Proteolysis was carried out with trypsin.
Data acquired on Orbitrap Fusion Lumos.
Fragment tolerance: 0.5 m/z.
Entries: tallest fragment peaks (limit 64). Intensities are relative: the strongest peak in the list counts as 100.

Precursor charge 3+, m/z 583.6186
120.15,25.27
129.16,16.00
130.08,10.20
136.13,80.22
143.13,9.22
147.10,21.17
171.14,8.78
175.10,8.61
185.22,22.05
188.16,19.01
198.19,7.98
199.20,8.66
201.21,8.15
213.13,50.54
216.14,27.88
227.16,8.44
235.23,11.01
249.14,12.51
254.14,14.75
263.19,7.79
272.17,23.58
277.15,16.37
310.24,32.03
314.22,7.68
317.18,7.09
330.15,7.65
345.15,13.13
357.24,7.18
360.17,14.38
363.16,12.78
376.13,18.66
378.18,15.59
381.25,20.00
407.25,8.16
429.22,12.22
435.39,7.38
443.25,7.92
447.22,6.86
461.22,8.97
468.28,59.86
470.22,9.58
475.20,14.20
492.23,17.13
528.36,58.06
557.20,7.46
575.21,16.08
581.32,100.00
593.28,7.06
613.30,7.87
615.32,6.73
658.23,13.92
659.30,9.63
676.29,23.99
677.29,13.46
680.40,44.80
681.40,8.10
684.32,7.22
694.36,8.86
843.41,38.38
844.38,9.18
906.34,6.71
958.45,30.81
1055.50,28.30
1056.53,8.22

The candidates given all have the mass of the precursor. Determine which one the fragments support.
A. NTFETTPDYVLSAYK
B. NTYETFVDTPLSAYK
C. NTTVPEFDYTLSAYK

Final answer: A, NTFETTPDYVLSAYK.

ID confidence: near certain
Marked peaks: y5 (581.32), Imm-Y (136.13), y4 (468.28), y9²⁺ (528.36), y6 (680.40), y7 (843.41), y2 (310.24), y8 (958.45), y9 (1055.50), b2 (216.14), Imm-F (120.15), y1 (147.10), y3 (381.25), a2 (188.16), b4 (492.23), b5-H2O (575.21), y1-H2O (129.16), b4-NH3 (475.20), b3-H2O (345.15), b3 (363.16), y7 iso1 (844.38), y9 iso1 (1056.53), y6 iso1 (681.40), b2-H2O (198.19), b5 (593.28), b8 (906.34)